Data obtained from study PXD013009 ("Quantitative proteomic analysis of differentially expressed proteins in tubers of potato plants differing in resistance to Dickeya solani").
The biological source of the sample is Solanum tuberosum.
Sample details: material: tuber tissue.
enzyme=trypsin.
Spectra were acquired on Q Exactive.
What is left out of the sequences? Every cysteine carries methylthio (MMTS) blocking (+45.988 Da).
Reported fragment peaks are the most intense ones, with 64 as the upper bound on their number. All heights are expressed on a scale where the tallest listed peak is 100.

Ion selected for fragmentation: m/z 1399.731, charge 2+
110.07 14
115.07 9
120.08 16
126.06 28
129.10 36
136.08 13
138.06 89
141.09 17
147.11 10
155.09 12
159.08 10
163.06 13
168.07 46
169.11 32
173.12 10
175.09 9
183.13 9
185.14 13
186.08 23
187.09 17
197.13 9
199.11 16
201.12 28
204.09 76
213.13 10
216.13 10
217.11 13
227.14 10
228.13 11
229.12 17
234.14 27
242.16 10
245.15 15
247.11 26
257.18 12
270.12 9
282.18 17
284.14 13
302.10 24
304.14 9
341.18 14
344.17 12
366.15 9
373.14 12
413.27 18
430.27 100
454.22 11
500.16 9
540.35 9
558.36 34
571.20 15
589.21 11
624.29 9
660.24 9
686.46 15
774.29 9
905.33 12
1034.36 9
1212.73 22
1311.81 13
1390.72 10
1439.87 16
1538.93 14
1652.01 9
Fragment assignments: 234.14 [y2 +SK], 430.27 [y4 +PV], 558.36 [y5 +K], 686.46 [y6 +K], 1212.73 [y11], 1311.81 [y12 +V], 1439.87 [y13 +Q], 1538.93 [y14 +V], 1652.01 [y15 +L], 373.14 [b4], 589.21 [b6 +SE], 660.24 [b7 +A], 774.29 [b8 +N], 905.33 [b9 +M], 1034.36 [b10 +E], 129.10 [y1-H2O], 216.13 [y2-H2O], 540.35 [y5-H2O], 571.20 [b6-H2O], 1390.72 [prec-H2O++]
First choice: ADDASEANMELLVQVGENLLKKPVSK (confidence 0.99)
PTMs: none
Share of listed intensity explained: 33%
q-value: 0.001
Precursor neutral mass: 2797.447 Da
Residues whose order the peaks leave open: A1-A4, S5-E6, G16-L20, P23-V24, S25-K26